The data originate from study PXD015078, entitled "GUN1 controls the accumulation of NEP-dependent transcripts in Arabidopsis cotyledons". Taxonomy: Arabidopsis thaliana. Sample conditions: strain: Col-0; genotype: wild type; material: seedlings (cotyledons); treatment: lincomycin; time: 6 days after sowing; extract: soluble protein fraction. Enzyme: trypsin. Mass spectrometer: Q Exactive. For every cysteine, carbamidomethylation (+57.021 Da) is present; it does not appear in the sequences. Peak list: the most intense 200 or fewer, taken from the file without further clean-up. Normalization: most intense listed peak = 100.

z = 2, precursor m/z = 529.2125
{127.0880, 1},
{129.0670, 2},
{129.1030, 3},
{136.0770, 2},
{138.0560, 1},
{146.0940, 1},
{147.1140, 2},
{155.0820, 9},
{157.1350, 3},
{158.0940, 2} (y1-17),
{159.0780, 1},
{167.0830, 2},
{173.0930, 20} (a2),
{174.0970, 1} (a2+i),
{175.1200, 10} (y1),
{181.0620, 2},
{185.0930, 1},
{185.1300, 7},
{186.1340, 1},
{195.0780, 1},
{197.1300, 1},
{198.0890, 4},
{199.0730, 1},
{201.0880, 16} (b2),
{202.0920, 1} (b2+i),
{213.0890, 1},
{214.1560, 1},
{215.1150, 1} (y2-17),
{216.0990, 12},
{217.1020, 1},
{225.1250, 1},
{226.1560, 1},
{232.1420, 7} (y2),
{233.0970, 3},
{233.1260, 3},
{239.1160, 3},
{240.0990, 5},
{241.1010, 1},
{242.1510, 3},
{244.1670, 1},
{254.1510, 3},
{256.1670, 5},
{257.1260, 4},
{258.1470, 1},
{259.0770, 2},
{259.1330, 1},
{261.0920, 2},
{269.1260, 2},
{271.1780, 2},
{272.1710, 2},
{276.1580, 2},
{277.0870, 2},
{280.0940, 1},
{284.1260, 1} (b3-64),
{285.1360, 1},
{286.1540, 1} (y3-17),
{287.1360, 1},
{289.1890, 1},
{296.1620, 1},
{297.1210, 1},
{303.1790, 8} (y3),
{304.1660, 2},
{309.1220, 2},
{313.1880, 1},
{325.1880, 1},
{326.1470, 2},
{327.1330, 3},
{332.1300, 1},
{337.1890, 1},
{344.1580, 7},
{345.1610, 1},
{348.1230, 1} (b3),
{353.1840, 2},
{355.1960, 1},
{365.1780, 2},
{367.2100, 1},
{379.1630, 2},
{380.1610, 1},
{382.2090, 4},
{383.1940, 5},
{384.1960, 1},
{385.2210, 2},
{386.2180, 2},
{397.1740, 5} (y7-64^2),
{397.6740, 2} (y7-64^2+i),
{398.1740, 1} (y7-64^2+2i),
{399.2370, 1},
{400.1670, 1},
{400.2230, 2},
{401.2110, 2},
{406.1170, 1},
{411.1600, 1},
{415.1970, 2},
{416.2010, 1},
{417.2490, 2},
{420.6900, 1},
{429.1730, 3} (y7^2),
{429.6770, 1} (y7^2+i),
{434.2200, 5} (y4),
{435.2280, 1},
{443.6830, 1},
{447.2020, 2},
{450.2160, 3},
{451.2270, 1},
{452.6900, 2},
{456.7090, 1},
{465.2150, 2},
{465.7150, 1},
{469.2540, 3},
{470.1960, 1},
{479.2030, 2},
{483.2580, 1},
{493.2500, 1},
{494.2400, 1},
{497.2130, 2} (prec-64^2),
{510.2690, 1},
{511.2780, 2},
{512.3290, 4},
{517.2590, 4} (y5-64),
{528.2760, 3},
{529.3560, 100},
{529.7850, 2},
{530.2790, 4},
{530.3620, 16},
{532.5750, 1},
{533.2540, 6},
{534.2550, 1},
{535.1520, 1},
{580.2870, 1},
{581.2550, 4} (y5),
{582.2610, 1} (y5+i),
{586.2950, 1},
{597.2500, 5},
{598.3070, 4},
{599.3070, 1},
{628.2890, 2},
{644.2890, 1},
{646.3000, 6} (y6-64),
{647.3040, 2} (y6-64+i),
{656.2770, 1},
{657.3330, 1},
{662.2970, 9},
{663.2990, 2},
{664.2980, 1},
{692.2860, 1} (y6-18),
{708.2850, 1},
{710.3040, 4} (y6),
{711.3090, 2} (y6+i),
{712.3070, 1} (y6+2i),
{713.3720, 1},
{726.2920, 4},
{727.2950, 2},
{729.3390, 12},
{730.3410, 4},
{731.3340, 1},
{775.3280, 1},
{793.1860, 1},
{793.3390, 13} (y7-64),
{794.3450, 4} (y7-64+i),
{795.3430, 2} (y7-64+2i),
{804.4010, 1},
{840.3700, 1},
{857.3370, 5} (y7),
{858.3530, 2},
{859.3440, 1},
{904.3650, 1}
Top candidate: AEM[+15.9949]EM[+15.9949]MAGR (uncertain); or AEM[+15.9949]EMM[+15.9949]AGR (outside chance); or AEMEM[+15.9949]M[+15.9949]AGR (outside chance)
The doubt is over which residue is modified.
Observed mass: 1056.410 Da